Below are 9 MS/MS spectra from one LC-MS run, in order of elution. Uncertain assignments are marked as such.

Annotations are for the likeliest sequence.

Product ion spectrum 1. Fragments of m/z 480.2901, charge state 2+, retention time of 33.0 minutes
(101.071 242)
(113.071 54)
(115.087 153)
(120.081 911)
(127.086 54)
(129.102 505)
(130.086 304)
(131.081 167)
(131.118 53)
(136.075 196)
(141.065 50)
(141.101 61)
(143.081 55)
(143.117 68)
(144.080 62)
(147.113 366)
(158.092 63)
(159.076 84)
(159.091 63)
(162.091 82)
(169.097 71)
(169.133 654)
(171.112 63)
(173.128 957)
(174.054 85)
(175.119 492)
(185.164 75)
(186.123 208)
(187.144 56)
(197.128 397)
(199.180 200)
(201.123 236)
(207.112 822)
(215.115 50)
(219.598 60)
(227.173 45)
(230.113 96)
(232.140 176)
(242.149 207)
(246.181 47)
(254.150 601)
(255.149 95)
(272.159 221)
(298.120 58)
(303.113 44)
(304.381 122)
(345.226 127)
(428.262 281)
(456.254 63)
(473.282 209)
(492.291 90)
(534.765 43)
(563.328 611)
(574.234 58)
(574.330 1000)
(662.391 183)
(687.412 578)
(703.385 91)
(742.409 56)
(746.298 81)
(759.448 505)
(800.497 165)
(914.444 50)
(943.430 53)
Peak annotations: 175.119 (y(1) +R); 232.140 (y(2) +G); 345.226 (y(3) +I); 473.282 (y(4) +Q); 574.330 (y(5) +T); 687.412 (y(6) +L); 800.497 (y(7) +L); 159.076 (b(2) +AS); 272.159 (b(3) +L); 158.092 (y(1)-NH3); 215.115 (y(2)-NH3); 456.254 (y(4)-NH3); 141.065 (b(2)-H2O); 254.150 (b(3)-H2O); 131.081 (a(2)); 101.071 (imm(Q))
Plausible peptides:
- ASLLTQIGR isolated at M+1: firm

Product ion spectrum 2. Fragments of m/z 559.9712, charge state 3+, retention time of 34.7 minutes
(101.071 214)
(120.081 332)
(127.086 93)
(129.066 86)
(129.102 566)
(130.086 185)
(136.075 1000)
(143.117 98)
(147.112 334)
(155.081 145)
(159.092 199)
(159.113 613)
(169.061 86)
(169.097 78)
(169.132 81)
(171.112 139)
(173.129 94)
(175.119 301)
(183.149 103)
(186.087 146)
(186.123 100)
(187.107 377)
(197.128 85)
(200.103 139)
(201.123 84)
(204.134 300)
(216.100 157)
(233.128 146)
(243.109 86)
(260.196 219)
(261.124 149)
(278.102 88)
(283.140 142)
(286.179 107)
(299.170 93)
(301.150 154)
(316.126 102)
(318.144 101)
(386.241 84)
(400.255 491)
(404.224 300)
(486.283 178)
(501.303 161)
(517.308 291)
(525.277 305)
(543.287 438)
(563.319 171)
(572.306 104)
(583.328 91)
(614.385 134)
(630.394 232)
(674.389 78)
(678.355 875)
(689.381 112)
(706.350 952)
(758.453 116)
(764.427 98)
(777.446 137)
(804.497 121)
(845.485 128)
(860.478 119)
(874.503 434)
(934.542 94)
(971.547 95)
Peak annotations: 147.112 (y(1) +K); 204.134 (y(2) +G); 400.255 (y(4) +PV); 501.303 (y(5) +T); 614.385 (y(6) +I); 777.446 (y(7) +Y); 874.503 (y(8) +P); 971.547 (y(9) +P); 486.283 (y(9)++); 543.287 (b(5)); 706.350 (b(6) +Y); 129.102 (y(1)-H2O); 130.086 (y(1)-NH3); 186.123 (y(2)-H2O); 187.107 (y(2)-NH3); 286.179 (y(3)-NH3); 525.277 (b(5)-H2O); 678.355 (a(6)); 169.132 (int(PV-CO)); 173.129 (int(LS-CO)); 197.128 (int(PV)); 201.123 (int(LS)); 233.128 (int(YP-CO)); 261.124 (int(YP)); 572.306 (int(PPYIT)); 136.075 (imm(Y))
Plausible peptides:
- RGELSYPPYITPVGK isolated at M+1: firm

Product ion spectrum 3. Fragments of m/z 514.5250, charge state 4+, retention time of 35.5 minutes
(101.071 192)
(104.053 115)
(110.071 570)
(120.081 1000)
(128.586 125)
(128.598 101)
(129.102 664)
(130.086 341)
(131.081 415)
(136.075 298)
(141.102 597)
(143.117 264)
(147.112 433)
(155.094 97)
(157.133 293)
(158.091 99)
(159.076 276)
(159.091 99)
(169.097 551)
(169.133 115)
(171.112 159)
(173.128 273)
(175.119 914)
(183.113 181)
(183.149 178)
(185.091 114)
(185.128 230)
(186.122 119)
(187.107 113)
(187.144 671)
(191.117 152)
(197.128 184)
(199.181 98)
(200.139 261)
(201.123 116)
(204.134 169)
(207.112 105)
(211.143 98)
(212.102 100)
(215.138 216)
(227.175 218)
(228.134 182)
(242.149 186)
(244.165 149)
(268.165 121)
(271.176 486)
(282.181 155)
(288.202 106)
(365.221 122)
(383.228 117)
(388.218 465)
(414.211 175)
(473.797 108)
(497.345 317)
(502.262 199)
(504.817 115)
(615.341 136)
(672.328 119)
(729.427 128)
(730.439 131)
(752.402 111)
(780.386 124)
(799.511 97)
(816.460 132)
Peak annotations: 147.112 (y(1) +K); 204.134 (y(2) +G); 388.218 (y(4) +PS); 502.262 (y(5) +N); 615.341 (y(6) +I); 752.402 (y(7) +H); 780.386 (y(14)++); 169.097 (b(2) +PA); 282.181 (b(3) +L); 383.228 (b(4) +T); 129.102 (y(1)-H2O); 130.086 (y(1)-NH3); 186.122 (y(2)-H2O); 187.107 (y(2)-NH3); 365.221 (b(4)-H2O); 141.102 (a(2)); 110.071 (imm(H)); 120.081 (imm(F))
Plausible peptides:
- PALTLFGDHTHLHINPSGK: firm

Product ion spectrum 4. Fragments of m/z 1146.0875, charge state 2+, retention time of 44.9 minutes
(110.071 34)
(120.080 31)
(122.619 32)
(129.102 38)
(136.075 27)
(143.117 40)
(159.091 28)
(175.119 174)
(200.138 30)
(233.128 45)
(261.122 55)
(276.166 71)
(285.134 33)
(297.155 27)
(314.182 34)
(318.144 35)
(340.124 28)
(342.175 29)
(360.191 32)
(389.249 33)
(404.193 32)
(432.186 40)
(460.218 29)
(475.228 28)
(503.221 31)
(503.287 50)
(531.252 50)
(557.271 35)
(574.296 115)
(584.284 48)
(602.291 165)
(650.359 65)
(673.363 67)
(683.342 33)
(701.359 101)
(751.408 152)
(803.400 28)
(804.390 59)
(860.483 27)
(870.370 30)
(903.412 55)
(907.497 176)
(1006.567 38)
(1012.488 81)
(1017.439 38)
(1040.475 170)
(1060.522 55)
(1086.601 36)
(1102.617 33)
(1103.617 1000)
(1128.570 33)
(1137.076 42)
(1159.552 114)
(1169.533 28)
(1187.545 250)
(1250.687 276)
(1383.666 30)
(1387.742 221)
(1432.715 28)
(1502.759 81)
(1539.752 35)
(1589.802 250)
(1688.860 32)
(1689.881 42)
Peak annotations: 175.119 (y(1) +R); 276.166 (y(2) +T); 389.249 (y(3) +I); 503.287 (y(4) +N); 650.359 (y(5) +F); 342.175 (b(5)); 602.291 (b(7) +PY); 701.359 (b(8) +V); 903.412 (b(10) +SD); 1040.475 (b(11) +H); 1187.545 (b(12) +F); 1383.666 (b(14) +PV); 1539.752 (b(16) +GV); 584.284 (b(7)-H2O); 683.342 (b(8)-H2O); 1169.533 (b(12)-H2O); 143.117 (a(2)); 200.138 (a(3)); 314.182 (a(5)); 574.296 (a(7)); 673.363 (a(8)); 1159.552 (a(12)); 318.144 (int(GPY)); 340.124 (int(SDH)); 360.191 (int(PYV)); 110.071 (imm(H)); 120.080 (imm(F)); 136.075 (imm(Y))
Plausible peptides:
- VAGGGPYVSDHFPVGVVFNITR isolated at M+3: fair
- VAGGGPYVSDHFPVGVVFN[Deamidated]ITR isolated at M+2: speculative
The 1 Da shift has two readings: isotope or deamidation.

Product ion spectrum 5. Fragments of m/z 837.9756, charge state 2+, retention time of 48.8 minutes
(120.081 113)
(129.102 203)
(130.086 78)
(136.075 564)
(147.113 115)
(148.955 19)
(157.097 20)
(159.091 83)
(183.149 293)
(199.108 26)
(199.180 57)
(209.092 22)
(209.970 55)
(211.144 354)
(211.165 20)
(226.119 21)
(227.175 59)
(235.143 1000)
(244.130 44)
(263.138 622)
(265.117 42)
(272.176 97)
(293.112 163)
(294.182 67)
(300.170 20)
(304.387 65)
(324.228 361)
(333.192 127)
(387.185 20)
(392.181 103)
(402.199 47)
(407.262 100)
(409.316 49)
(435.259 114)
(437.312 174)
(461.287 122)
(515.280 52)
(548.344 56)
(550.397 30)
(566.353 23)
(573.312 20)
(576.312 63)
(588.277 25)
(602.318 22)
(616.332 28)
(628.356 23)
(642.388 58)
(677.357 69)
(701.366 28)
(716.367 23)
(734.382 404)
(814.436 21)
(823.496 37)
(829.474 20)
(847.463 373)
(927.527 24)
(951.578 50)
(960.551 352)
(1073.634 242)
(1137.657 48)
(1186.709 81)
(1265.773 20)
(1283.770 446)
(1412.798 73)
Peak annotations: 147.113 (y(1) +K); 333.192 (y(2) +W); 461.287 (y(3) +K); 576.312 (y(4) +D); 677.357 (y(5) +T); 734.382 (y(6) +G); 847.463 (y(7) +L); 960.551 (y(8) +L); 1073.634 (y(9) +L); 1186.709 (y(10) +L); 1283.770 (y(11) +P); 642.388 (y(11)++); 263.138 (b(2) +VY); 392.181 (b(3) +E); 602.318 (b(5) +PL); 129.102 (y(1)-H2O); 130.086 (y(1)-NH3); 716.367 (y(6)-H2O); 235.143 (a(2)); 183.149 (int(PL-CO)); 199.180 (int(LL-CO)); 211.144 (int(PL)); 227.175 (int(LL)); 244.130 (int(DK)); 265.117 (int(YE-CO)); 293.112 (int(YE)); 324.228 (int(PLL)); 387.185 (int(LGTD)); 402.199 (int(GTDK)); 437.312 (int(PLLL)); 550.397 (int(PLLLL)); 136.075 (imm(Y)); 159.091 (imm(W))
Plausible peptides:
- VYEPLLLLGTDKWK: fair

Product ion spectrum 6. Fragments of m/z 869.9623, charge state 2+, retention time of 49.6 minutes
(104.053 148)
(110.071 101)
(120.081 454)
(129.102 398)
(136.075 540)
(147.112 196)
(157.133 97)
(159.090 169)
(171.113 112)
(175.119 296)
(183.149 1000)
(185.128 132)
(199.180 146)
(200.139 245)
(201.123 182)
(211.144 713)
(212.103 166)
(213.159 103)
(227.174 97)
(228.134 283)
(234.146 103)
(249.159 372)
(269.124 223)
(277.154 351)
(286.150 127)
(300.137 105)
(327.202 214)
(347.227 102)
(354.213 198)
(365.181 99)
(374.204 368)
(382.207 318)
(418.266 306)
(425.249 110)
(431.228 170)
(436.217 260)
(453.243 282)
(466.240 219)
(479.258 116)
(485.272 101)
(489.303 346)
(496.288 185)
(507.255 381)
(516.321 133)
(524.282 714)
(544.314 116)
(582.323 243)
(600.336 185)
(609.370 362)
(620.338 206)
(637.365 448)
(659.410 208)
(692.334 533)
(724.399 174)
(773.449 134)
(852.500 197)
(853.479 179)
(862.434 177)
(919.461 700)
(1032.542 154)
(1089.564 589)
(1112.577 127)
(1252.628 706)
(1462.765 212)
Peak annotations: 175.119 (y(1) +R); 466.240 (y(4) +GFS); 692.334 (y(6) +PE); 862.434 (y(8) +GL); 919.461 (y(9) +G); 1032.542 (y(10) +L); 1089.564 (y(11) +G); 1252.628 (y(12) +Y); 1462.765 (y(14) +PI); 277.154 (b(2) +IY); 374.204 (b(3) +P); 249.159 (a(2)); 228.134 (int(GLG)); 431.228 (int(PIYG)); 544.314 (int(PIYGL)); 120.081 (imm(F)); 136.075 (imm(Y))
Plausible peptides:
- IYPIYGLGGLPEGFSR: firm

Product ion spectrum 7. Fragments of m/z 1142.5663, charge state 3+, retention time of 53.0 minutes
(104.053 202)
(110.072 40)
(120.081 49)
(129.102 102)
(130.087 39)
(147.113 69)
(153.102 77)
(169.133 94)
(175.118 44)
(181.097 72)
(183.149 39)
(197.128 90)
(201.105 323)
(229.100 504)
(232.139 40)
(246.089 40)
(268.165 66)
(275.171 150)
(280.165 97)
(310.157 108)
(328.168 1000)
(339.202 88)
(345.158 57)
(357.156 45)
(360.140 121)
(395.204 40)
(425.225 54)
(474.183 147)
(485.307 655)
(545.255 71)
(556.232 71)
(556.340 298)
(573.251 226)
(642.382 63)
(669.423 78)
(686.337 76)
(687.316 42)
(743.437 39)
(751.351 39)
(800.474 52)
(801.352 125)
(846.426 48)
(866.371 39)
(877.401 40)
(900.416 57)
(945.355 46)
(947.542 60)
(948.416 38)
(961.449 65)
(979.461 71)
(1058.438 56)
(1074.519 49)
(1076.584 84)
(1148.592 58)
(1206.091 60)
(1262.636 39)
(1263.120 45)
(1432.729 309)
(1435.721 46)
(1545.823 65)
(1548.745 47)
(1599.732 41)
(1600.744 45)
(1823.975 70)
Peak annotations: 147.113 (y(1) +K); 275.171 (y(3) +GA); 1263.120 (y(24)++); 229.100 (b(2) +MP); 328.168 (b(3) +V); 425.225 (b(4) +P); 687.316 (b(6) +MM); 801.352 (b(7) +N); 900.416 (b(8) +V); 129.102 (y(1)-H2O); 130.087 (y(1)-NH3); 310.157 (b(3)-H2O); 201.105 (a(2)); 268.165 (int(APV)); 345.158 (int(MNV)); 357.156 (int(PMQ)); 360.140 (int(PMM)); 474.183 (int(PMMN)); 573.251 (int(PMMNV)); 686.337 (int(PMMNVI)); 104.053 (imm(M)); 110.072 (imm(H)); 120.081 (imm(F))
Plausible peptides:
- MPVPMMNVINGGEHAGNKLPMQEFM[Oxidation]IAPVGAK isolated at M+1: tentative
- MPVPMMNVINGGEHAGNKLPM[Oxidation]QEFMIAPVGAK isolated at M+1: speculative
The peaks do not settle the modification site.

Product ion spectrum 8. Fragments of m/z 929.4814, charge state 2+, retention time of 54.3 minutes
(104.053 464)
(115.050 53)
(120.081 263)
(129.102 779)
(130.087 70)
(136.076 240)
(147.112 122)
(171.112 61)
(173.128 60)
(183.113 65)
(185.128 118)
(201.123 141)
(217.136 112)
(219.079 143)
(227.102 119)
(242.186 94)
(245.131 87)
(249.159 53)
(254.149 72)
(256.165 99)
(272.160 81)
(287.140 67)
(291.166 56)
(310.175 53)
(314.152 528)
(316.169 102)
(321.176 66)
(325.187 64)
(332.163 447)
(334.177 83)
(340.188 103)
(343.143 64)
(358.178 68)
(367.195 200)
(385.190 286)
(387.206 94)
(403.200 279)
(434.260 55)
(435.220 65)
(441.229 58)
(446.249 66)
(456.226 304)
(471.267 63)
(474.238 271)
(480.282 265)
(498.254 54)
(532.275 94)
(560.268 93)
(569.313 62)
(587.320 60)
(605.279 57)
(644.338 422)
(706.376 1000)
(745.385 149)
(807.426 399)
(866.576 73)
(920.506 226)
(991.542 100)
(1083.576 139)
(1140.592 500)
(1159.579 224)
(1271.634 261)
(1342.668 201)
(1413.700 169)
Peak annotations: no assignments
Plausible peptides: unknown

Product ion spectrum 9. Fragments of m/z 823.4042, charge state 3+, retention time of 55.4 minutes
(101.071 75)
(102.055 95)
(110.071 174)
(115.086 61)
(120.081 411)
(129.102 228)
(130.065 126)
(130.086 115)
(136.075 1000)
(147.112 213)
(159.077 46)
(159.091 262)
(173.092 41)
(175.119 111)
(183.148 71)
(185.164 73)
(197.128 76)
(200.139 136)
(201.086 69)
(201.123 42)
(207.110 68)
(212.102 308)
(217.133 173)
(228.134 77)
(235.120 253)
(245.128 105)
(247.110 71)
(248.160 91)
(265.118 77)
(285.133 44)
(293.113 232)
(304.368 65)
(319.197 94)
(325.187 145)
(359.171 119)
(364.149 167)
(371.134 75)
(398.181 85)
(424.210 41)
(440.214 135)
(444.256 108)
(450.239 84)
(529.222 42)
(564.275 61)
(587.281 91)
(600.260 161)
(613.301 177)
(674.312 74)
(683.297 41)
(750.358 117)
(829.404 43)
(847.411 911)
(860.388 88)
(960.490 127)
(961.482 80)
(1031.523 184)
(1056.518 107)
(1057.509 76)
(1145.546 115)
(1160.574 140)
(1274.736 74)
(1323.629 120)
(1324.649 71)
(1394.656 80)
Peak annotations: no assignments
Plausible peptides: unidentified

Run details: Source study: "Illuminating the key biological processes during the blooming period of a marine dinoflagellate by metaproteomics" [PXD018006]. Taxonomy: Prorocentrum donghaiense. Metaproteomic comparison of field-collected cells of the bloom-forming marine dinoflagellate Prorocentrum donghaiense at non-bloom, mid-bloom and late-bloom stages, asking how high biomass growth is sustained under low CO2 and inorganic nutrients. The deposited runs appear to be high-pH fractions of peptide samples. The digestion used trypsin. The instrument was Q Exactive HF, and the fragmentation method was HCD.